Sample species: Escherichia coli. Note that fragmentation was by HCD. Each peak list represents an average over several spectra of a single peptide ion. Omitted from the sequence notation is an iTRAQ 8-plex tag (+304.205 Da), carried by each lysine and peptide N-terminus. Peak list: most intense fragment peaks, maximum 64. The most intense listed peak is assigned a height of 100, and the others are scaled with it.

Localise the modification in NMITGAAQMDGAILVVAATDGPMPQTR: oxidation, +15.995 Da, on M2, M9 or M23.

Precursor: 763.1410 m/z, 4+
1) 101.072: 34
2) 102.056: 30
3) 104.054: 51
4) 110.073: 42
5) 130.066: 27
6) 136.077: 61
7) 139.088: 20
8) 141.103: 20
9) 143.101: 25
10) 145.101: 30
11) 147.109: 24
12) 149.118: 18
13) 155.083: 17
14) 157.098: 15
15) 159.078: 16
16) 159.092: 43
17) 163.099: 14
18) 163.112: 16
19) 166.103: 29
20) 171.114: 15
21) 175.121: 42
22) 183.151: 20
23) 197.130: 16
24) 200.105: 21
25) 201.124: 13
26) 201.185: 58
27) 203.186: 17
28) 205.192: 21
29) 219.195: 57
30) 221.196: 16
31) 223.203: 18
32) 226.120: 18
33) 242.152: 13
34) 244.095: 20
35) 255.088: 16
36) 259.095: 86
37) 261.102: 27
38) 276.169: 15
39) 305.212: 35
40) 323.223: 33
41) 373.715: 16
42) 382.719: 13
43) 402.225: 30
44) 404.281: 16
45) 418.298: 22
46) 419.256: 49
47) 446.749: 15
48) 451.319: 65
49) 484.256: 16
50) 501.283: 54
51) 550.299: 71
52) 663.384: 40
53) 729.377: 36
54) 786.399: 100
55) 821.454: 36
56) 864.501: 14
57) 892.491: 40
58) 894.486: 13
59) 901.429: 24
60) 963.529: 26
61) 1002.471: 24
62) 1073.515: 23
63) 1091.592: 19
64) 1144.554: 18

ion(s): b2 at 550.299, b3 at 663.384 and b6 at 892.491 | fits: M9 | does not fit: M2. Agreement with y6 at 729.377, y7 at 786.399 and y9 at 1002.471 is found for M9 but not for M23. The site is M9: NMITGAAQM(ox)DGAILVVAATDGPMPQTR.

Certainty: 0.99
Peak assignments: 175.12 (y1); 276.17 (y2); 501.28 (y4); 729.38 (y6); 786.40 (y7); 901.43 (y8); 1002.47 (y9); 1073.52 (y10); 1144.55 (y11); 419.26 (b1); 550.30 (b2); 663.38 (b3); 821.45 (b5); 892.49 (b6); 963.53 (b7); 1091.59 (b8); 484.26 (y4-NH3); 864.50 (a6); 200.11 (internal GAA); 242.15 (internal GAI); 244.10 (internal DGA); 101.07 (immonium Q); 104.05 (immonium M); 305.21 (intact tag)